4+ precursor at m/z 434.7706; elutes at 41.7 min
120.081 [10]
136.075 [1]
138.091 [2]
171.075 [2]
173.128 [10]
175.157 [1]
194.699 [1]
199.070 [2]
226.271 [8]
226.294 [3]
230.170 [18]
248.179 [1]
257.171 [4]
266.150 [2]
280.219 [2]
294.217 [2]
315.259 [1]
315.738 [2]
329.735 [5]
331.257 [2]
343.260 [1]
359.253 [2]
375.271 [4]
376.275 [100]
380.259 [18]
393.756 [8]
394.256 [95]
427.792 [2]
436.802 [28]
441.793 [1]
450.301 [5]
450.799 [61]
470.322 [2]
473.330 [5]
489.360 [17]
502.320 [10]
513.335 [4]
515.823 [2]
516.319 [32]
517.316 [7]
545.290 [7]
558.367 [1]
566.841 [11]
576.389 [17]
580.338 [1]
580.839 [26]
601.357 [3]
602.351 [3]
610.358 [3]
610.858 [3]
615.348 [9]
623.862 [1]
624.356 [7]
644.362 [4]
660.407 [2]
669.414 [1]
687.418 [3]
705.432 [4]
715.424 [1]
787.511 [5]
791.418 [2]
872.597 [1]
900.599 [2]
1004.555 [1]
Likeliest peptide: [+229.1629]-K[+229.1629]AEIMESIK[+229.1629] (confidence 0.99)
Elemental formula: C69[13C]12H141N14[15N]3O21S
Matched intensity: 68%
Protein's organism: Homo sapiens
Peak labels: y1 at 376.275 | b3 2+ at 394.256 | b4 2+ at 450.799 | b5 2+ at 516.319 | b6 2+ at 580.839 | whole tag at 230.170 | y2 at 489.360 | y3 at 576.389 | b7-H2O 2+ at 615.348 | b7 2+ at 624.356 | b3 at 787.511 | b2 2+ at 329.735 | y4 at 705.432 | y4-H2O at 687.418 | b1 2+ at 294.217 | b4 at 900.599 | y1-NH3 at 359.253 | a4 at 872.597 | b4-H2O 2+ at 441.793

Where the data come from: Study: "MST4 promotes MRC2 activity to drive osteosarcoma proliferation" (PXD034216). In terms of species, the sample is from Homo sapiens. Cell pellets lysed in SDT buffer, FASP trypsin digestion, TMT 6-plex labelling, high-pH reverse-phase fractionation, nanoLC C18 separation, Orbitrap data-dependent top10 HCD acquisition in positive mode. Recorded for this sample: strain: SaOS-2; material: osteosarcoma cells; tmt mix: MST4 overexpression and empty vector control, three replicates each. The sample was digested using trypsin. Fragmentation: HCD; instrument: Orbitrap Fusion.